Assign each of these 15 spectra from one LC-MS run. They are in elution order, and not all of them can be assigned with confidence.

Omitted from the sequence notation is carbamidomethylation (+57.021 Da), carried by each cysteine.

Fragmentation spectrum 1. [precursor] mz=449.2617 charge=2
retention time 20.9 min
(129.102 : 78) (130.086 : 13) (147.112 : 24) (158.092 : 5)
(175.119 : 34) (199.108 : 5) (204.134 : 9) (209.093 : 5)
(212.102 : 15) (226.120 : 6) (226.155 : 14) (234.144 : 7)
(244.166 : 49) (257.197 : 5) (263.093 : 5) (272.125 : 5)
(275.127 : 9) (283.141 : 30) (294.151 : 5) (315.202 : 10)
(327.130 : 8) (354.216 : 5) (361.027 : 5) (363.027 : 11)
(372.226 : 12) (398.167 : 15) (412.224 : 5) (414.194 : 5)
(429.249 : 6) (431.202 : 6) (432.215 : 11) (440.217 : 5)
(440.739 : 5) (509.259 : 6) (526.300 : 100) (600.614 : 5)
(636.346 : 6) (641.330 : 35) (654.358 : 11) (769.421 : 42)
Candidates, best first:
* KKDPNAPK | 0.99
Mods: none | Precursor error: +1.0 ppm | Bonds covered: 7 of 7 | Measured neutral mass: 896.509 Da
Assignments:
147.112 y1
244.166 y2
315.202 y3
429.249 y4
526.300 y5
641.330 y6
769.421 y7
257.197 b2
372.226 b3
654.358 b6
129.102 y1-H2O
130.086 y1-NH3
226.155 y2-H2O
412.224 y4-NH3
354.216 b3-H2O
636.346 b6-H2O
212.102 internal-PN
283.141 internal-PNA
327.130 internal-DPN
398.167 internal-DPNA

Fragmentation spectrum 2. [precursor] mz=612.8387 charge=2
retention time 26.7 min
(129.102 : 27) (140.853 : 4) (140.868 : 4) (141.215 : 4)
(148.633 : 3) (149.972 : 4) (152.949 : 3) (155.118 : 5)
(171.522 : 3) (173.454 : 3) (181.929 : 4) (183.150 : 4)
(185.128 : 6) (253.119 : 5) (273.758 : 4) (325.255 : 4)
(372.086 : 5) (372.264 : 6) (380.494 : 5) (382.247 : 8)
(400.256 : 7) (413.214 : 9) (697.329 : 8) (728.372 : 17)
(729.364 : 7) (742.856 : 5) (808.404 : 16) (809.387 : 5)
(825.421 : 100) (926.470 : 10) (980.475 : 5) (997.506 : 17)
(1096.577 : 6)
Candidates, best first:
* KVATPPNQNQK | 0.99
Mods: none | Precursor error: +0.5 ppm | Bonds covered: 5 of 10 | Taxon: Homo sapiens | Measured neutral mass: 1223.663 Da
Assignments:
728.372 y6
825.421 y7
413.214 y7²⁺
926.470 y8
997.506 y9
1096.577 y10
400.256 b4
129.102 y1-H2O
980.475 y9-NH3
382.247 b4-H2O

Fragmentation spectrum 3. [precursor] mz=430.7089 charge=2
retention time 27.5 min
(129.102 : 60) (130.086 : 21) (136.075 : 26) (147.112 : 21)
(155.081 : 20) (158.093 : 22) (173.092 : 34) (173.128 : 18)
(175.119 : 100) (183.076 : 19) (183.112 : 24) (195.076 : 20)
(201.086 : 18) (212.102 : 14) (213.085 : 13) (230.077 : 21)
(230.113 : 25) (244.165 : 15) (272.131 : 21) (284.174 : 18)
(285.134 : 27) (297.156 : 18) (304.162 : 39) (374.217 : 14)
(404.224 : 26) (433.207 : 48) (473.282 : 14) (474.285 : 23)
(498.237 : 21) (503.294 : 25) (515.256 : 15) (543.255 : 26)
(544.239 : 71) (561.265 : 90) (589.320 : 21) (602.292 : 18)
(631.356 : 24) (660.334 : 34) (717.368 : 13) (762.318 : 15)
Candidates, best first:
* EAVQEER | 0.99
Mods: none | Precursor error: -0.4 ppm | Bonds covered: 5 of 6 | Measured neutral mass: 859.403 Da
Assignments:
175.119 y1
304.162 y2
433.207 y3
561.265 y4
660.334 y5
201.086 b2
158.093 y1-NH3
543.255 y4-H2O
544.239 y4-NH3
272.131 y4-H2O²⁺
183.076 b2-H2O
173.092 a2

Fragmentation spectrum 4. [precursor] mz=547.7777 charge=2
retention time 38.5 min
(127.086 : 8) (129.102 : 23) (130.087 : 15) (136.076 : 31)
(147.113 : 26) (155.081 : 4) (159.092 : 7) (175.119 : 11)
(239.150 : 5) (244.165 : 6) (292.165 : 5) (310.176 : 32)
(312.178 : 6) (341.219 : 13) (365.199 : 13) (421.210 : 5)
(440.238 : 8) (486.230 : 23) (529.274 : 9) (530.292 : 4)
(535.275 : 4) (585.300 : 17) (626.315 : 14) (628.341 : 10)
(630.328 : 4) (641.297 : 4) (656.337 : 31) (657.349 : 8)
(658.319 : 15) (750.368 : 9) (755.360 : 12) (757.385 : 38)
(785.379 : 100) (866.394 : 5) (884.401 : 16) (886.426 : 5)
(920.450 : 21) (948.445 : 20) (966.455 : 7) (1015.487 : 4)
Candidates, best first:
* VRDDVAEYK | 0.99
Mods: none | Precursor error: +0.4 ppm | Bonds covered: 5 of 8 | Taxon: Homo sapiens | Measured neutral mass: 1093.541 Da
Assignments:
147.113 y1
310.176 y2
486.230 b4
585.300 b5
656.337 b6
785.379 b7
948.445 b8
129.102 y1-H2O
130.087 y1-NH3
292.165 y2-H2O
421.210 y3-H2O
239.150 b2-NH3
628.341 a6
757.385 a7
920.450 a8
136.076 immonium Y

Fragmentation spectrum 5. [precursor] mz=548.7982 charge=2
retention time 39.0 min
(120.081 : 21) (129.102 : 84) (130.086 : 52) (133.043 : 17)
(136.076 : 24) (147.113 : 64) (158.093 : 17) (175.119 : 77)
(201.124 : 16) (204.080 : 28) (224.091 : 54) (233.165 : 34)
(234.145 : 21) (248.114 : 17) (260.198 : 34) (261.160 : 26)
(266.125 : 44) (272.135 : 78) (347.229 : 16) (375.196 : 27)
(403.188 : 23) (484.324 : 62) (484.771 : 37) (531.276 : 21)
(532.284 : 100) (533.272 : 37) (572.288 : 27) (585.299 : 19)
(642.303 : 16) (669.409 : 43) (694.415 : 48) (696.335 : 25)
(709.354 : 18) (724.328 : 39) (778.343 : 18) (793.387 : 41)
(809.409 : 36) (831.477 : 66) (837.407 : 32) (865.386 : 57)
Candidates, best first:
* GAHHYTGLLK | 0.99
Mods: none | Precursor error: -0.6 ppm | Bonds covered: 6 of 9 | Taxon: Homo sapiens | Measured neutral mass: 1095.582 Da
Assignments:
147.113 y1
260.198 y2
694.415 y6
831.477 y7
484.771 y8²⁺
266.125 b3
403.188 b4
724.328 b7
837.407 b8
129.102 y1-H2O
130.086 y1-NH3
248.114 b3-H2O
809.409 a8
136.076 immonium Y

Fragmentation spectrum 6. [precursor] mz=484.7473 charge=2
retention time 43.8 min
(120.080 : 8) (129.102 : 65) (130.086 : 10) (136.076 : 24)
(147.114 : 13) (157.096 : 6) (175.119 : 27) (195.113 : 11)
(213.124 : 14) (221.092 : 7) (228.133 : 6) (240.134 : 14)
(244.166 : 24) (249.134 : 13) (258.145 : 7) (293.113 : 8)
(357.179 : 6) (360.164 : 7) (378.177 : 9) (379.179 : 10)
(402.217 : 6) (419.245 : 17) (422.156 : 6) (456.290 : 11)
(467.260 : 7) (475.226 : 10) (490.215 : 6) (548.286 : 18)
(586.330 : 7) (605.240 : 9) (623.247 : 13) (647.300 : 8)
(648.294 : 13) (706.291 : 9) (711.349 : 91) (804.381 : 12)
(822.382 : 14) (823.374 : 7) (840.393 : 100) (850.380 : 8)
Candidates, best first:
* KEYEMLR | 0.99
Mods: none | Precursor error: +0.4 ppm | Bonds covered: 5 of 6 | Measured neutral mass: 967.480 Da
Assignments:
175.119 y1
419.245 y3
548.286 y4
711.349 y5
840.393 y6
258.145 b2
402.217 y3-NH3
822.382 y6-H2O
240.134 b2-H2O
293.113 internal-EY
422.156 internal-EYE
136.076 immonium Y

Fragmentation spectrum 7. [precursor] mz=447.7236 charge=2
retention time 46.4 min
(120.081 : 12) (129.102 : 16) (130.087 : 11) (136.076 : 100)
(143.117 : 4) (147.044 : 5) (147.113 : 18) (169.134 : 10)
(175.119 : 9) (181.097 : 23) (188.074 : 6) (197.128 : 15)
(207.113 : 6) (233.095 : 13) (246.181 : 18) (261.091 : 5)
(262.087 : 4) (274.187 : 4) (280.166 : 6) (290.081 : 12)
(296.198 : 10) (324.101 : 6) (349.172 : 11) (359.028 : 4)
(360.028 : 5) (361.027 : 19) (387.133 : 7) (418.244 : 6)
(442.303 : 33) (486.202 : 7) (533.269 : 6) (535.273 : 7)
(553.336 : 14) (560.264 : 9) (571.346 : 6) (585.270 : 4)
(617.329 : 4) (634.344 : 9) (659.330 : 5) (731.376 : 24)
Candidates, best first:
* YCEPVVK | 0.99
Mods: only the fixed ones | Precursor error: +1.1 ppm | Bonds covered: 5 of 6 | Taxon: Homo sapiens | Measured neutral mass: 893.433 Da
Assignments:
147.113 y1
246.181 y2
442.303 y4
571.346 y5
731.376 y6
324.101 b2
129.102 y1-H2O
130.087 y1-NH3
553.336 y5-H2O
169.134 internal-PV-CO
197.128 internal-PV
262.087 internal-CE-CO
290.081 internal-CE
296.198 internal-PVV
387.133 internal-CEP
486.202 internal-CEPV
136.076 immonium Y

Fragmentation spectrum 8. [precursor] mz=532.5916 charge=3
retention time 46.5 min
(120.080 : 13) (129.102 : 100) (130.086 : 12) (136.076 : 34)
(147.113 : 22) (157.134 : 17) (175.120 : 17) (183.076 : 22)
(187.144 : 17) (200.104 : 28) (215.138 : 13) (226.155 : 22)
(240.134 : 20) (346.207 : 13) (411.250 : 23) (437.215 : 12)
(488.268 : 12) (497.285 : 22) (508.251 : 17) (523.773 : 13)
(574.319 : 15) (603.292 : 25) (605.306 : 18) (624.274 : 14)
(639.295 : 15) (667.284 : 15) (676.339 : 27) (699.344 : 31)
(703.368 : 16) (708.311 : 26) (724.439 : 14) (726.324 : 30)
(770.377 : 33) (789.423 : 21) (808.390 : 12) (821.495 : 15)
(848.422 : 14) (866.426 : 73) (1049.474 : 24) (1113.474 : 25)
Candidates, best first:
* ALDHAMSVASDHNVK isolated at M+1 | 0.90
Mods: none | Bonds covered: 8 of 14 | Measured neutral mass: 1594.753 Da (M+1 peak)
Assignments:
147.113 y1
497.285 y4
699.344 y6
770.377 y7
437.215 b4
508.251 b5
639.295 b6
726.324 b7
129.102 y1-H2O
130.086 y1-NH3
708.311 b7-H2O
157.134 a2
Likely also present: AQYEDIAQK (2+, m/z 533.26): b2 200.104, y3 346.207, y5 574.319, y6 703.368, y7 866.426

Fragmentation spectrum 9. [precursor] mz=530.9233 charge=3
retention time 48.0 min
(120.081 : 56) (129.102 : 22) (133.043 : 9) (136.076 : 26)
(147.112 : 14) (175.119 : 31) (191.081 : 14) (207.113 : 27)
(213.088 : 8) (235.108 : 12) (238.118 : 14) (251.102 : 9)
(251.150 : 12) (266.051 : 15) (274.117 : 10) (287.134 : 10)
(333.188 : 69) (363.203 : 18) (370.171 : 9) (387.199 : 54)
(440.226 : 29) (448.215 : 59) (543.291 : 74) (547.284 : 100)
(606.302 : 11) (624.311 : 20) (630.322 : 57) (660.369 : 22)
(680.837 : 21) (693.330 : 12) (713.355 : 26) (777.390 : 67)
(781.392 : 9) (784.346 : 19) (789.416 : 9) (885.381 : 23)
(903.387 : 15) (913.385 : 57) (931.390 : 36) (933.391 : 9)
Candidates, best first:
* ETARPSCEIVDGTR | 0.99
Mods: only the fixed ones | Precursor error: +0.8 ppm | Bonds covered: 7 of 13 | Taxon: Homo sapiens | Measured neutral mass: 1589.748 Da
Assignments:
175.119 y1
333.188 y3
448.215 y4
547.284 y5
660.369 y6
789.416 y7
680.837 y12²⁺
931.390 b8
213.088 b2-H2O
440.226 b4-H2O
624.311 b6-H2O
784.346 b7-H2O
913.385 b8-H2O
133.043 immonium C(cam)

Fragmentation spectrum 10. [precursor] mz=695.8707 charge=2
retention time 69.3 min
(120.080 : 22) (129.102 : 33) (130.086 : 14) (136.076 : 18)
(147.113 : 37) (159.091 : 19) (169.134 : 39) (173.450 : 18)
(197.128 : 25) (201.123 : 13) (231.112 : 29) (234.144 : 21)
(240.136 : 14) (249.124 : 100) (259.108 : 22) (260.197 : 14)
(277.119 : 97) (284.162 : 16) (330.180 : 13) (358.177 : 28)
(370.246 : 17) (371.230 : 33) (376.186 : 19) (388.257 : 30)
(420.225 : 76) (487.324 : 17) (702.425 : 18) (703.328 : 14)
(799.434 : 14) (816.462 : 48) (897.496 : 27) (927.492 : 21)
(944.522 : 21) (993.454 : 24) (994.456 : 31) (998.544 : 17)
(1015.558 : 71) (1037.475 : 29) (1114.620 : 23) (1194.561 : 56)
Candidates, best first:
* EFVAQNNTVQIK | 0.99
Mods: none | Precursor error: +1.2 ppm | Bonds covered: 9 of 11 | Taxon: Homo sapiens | Measured neutral mass: 1389.727 Da
Assignments:
147.113 y1
260.197 y2
388.257 y3
487.324 y4
702.425 y6
816.462 y7
944.522 y8
1015.558 y9
1114.620 y10
277.119 b2
376.186 b3
129.102 y1-H2O
130.086 y1-NH3
370.246 y3-H2O
371.230 y3-NH3
799.434 y7-NH3
927.492 y8-NH3
998.544 y9-NH3
259.108 b2-H2O
358.177 b3-H2O
249.124 a2
201.123 internal-TV
120.080 immonium F

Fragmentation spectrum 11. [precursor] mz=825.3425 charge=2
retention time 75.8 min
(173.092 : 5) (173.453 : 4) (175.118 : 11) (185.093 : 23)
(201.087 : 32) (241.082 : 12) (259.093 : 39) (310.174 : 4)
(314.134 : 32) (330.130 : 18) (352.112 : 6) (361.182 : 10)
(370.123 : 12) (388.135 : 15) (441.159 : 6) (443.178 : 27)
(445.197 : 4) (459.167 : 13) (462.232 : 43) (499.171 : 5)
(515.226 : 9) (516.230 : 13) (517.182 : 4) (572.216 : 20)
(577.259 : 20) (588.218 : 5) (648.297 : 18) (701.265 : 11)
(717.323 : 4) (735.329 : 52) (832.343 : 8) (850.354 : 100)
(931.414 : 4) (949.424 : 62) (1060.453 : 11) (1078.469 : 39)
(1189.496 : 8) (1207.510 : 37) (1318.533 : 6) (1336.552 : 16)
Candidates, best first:
* [+42.0106]-AAEEEEVDSADTGER | 0.99
Mods: acetylation on the N-terminus | Precursor error: +0.3 ppm | Bonds covered: 12 of 14 | Taxon: Homo sapiens | Measured neutral mass: 1648.670 Da
Assignments:
175.118 y1
361.182 y3
462.232 y4
577.259 y5
648.297 y6
735.329 y7
850.354 y8
949.424 y9
1078.469 y10
1207.510 y11
1336.552 y12
185.093 b2
314.134 b3
443.178 b4
572.216 b5
701.265 b6
717.323 y7-H2O
832.343 y8-H2O
931.414 y9-H2O
1060.453 y10-H2O
1189.496 y11-H2O
1318.533 y12-H2O
173.092 internal-AE-CO
201.087 internal-AE
241.082 internal-EE-H2O
259.093 internal-EE
330.130 internal-AEE
370.123 internal-EEE-H2O
388.135 internal-EEE
517.182 internal-EEEE

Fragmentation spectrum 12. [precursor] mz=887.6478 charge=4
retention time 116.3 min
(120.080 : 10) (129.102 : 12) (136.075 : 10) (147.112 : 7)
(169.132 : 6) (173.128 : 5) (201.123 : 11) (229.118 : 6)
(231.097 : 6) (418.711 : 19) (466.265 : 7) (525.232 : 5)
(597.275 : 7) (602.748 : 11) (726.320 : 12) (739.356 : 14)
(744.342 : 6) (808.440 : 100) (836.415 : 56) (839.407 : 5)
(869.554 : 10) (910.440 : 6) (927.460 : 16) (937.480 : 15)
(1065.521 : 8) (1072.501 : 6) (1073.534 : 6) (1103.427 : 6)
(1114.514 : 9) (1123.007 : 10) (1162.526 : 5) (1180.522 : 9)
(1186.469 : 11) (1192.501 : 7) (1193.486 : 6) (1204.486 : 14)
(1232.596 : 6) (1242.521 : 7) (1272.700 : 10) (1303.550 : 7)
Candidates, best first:
* KYSSMFEDDTVTEYIYHCNVQTPSGETAFK | 0.90
Mods: only the fixed ones | Precursor error: +0.7 ppm | Bonds covered: 13 of 29 | Taxon: Homo sapiens | Measured neutral mass: 3546.562 Da
Assignments:
147.112 y1
466.265 y4
739.356 y7
836.415 y8
418.711 y8²⁺
937.480 y9
1065.521 y10
1072.501 y18²⁺
1123.007 y19²⁺
597.275 b5
744.342 b6
1103.427 b9
1204.486 b10
602.748 b10²⁺
1303.550 b11
1192.501 b19²⁺
129.102 y1-H2O
1114.514 y19-NH3²⁺
726.320 b6-H2O
1186.469 b10-H2O
173.128 internal-TV-CO
201.123 internal-TV
231.097 internal-TE
120.080 immonium F
136.075 immonium Y

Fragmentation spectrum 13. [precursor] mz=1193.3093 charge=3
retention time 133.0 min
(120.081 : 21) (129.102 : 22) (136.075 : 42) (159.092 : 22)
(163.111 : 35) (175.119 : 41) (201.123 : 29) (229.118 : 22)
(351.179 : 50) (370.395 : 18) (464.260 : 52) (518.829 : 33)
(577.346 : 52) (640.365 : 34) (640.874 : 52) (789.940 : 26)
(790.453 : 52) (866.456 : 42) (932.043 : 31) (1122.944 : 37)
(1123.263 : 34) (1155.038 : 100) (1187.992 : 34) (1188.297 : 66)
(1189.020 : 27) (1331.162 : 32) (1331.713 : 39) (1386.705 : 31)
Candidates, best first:
* VNHLILVEPWGFPERPDLADQDRPIPVWIR | 0.60
* another sequence or form | 0.40
Measured neutral mass: 3576.906 Da
Assignments:
175.119 y1
518.829 y8²⁺
640.365 y10²⁺
789.940 y13²⁺
351.179 b3
464.260 b4
577.346 b5
1386.705 y23-NH3²⁺
120.081 immonium F
159.092 immonium W

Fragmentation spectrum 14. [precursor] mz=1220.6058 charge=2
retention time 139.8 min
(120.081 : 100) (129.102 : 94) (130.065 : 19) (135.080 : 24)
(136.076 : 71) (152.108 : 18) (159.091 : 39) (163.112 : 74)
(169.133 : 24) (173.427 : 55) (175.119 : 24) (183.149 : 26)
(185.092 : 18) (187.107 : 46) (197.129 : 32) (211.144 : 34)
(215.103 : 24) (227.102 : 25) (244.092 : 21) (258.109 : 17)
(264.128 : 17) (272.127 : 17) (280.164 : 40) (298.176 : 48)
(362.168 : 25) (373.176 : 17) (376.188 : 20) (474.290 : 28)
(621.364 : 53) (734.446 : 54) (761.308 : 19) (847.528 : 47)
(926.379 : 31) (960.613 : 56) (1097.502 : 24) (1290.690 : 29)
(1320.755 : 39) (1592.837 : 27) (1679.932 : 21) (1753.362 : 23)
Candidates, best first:
* ASSSGNQESSGQSCIILLFDVIK | 0.90
Mods: only the fixed ones | Precursor error: +0.8 ppm | Bonds covered: 7 of 22 | Taxon: Homo sapiens | Measured neutral mass: 2439.197 Da
Assignments:
474.290 y4
621.364 y5
734.446 y6
847.528 y7
960.613 y8
1320.755 y11
1679.932 y15
761.308 b8
129.102 y1-H2O
376.188 internal-LFD
120.081 immonium F

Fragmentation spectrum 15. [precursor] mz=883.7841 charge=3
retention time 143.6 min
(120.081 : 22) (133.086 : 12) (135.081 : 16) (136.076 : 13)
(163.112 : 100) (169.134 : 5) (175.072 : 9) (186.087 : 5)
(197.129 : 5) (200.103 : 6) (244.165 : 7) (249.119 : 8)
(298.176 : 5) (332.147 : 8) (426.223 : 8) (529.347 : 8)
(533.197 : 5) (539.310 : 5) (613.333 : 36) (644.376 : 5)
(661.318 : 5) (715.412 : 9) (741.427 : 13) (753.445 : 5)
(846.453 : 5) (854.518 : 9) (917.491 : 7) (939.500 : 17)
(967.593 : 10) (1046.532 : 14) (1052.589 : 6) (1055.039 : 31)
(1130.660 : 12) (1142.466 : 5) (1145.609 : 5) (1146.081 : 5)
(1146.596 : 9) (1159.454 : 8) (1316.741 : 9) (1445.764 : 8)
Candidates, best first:
* SSGQPVTFTDIFGM[+15.9949]LIGETLIHNR | 0.90
Mods: oxidation on M14 | Precursor error: +1.4 ppm | Bonds covered: 7 of 23 | Taxon: Homo sapiens | Measured neutral mass: 2648.330 Da
Assignments:
426.223 y3
539.310 y4
753.445 y6
939.500 y8
1052.589 y9
1145.609 y20²⁺
175.072 b2
120.081 immonium F
Likely also present: LALADAGDTVEDANFVEAMADAGILR (3+, m/z 883.43): y5 529.347, y6 644.376, y7 715.412, y8 846.453, y9 917.491, y10 1046.532

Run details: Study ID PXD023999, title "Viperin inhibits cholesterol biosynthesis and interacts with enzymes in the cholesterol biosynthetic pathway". The analysed material came from Homo sapiens. Enzyme used for proteolysis: trypsin. The spectra come from Orbitrap Fusion, and fragmentation was by HCD.